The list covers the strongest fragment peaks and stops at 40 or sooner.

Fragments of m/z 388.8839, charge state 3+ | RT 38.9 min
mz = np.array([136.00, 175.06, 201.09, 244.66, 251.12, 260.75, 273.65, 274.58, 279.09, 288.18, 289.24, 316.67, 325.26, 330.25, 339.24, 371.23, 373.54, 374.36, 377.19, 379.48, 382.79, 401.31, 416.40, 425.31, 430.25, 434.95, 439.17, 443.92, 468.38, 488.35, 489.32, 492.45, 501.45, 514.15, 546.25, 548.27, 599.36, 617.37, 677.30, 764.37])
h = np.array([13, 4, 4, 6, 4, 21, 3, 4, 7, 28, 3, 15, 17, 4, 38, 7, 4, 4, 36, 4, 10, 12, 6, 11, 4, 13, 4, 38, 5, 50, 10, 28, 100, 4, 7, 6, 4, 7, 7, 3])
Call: YDRIESLIR
Confidence: 0.99
Other possibilities: none in contention
Monoisotopic mass: 1163.6299 Da; Share of listed intensity explained: 72%; Cleavages seen: 7 of 8; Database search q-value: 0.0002; Precursor neutral mass: 1163.630 Da; Residues whose order the peaks leave open: R3-I4
Fragment ions: 136.00 (Y immonium); 175.06 (y1+); 244.66 (y4++); 251.12 (a2+); 274.58 (b4++); 279.09 (b2+); 288.18 (y2+); 339.24 (b5++); 382.79 (b6++); 401.31 (y3+); 430.25 (b7-H2O++); 434.95 (y7-H2O++); 439.17 (b7++); 443.92 (y7++); 488.35 (y4+); 489.32 (y4+ isotope); 492.45 (y8-H2O++); 501.45 (y8++); 548.27 (b4+); 599.36 (y5-H2O+); 617.37 (y5+); 677.30 (b5+); 764.37 (b6+)

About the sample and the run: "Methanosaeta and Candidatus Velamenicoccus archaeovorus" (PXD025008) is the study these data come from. Sample conditions: run type: fraction series; organism: Methanosaeta and Candidatus Velamenicoccus archaeovorus (enrichment culture); material: cells; medium: methanogenic medium with limonene as carbon source; extract: 10 000 S pellet (10kS cells); fraction: gel slice 04. Digestion protease: trypsin. Instrument: LTQ Orbitrap Velos (fragmentation by CID). MS2 resolution: low (0.5 m/z tolerance).